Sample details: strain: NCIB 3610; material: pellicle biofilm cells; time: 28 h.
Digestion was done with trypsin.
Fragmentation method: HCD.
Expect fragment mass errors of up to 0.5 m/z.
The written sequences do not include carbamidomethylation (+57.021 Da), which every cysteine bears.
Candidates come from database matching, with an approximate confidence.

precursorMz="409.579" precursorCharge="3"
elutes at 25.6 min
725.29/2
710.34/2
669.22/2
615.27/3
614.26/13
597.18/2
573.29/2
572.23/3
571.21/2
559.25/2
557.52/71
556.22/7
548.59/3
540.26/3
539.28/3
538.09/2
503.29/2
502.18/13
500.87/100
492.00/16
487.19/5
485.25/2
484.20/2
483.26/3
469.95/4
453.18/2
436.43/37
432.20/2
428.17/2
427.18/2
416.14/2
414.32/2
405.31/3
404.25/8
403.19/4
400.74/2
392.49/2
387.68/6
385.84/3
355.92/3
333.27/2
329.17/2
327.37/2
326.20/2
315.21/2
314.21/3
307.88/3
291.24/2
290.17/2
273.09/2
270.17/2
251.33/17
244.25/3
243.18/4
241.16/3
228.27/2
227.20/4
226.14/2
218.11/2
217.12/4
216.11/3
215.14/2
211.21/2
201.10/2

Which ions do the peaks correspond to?
333.27  y3 +GTR
404.25  y4 +A
614.26  y6 +PI
385.84  y7 2+ +R
436.43  y8 2+ +T
500.87  y9 2+ +E
557.52  y10 2+ +L
227.20  b2 +LL
492.00  y9-H2O 2+
405.31  y4 isotope
615.27  y6 isotope

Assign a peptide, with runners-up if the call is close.
LLETRPIAGTR
Conf.: 0.99
Runners-up: none

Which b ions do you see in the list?
b2.

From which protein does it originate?
Aminodeoxychorismate synthase component 1 (pabB, P28820), residues 276 to 286.